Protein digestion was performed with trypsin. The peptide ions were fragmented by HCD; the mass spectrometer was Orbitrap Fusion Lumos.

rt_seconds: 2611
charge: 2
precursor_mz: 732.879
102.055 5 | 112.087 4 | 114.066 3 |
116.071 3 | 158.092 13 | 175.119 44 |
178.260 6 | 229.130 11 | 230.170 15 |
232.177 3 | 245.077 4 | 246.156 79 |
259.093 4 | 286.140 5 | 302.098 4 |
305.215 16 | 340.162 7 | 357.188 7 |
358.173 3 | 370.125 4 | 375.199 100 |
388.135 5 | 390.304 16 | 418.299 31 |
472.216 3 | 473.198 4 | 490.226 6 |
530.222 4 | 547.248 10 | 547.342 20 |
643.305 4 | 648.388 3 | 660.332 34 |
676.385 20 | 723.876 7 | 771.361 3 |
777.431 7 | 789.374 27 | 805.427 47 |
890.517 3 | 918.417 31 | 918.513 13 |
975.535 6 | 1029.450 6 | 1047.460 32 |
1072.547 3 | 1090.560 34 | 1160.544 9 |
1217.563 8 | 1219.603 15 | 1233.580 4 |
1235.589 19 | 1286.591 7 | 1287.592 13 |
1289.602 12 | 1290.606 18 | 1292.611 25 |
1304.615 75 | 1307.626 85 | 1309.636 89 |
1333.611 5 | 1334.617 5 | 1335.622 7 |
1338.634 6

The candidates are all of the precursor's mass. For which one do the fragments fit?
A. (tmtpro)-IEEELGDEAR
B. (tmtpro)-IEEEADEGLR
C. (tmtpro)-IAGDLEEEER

Choice A, (tmtpro)-IEEELGDEAR. b and y ions matched to peaks: 17 for A, 9 for B and 3 for C.

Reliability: confident
Fragment assignments:
102.055	E immonium
112.087	R-NH3 immonium
158.092	y1-NH3
175.119	y1
229.130	y2-NH3
245.077	int DE
246.156	y2
259.093	int EE
286.140	int LGD
302.098	int GDE
305.215	intact tag
357.188	y3-H2O
358.173	y3-NH3
370.125	int EEE-H2O
375.199	y3
388.135	int EEE
390.304	a1
418.299	b1
472.216	y4-H2O
473.198	y4-NH3
490.226	y4
530.222	y5-NH3
547.248	y5
547.342	b2
643.305	y6-NH3
648.388	a3
660.332	y6
676.385	b3
723.876	precursor-H2O^2
771.361	y7-H2O
777.431	a4
789.374	y7
805.427	b4
890.517	a5
918.417	y8
918.513	b5
975.535	b6
1029.450	y9-H2O
1047.460	y9
1072.547	b7-H2O
1090.560	b7
1219.603	b8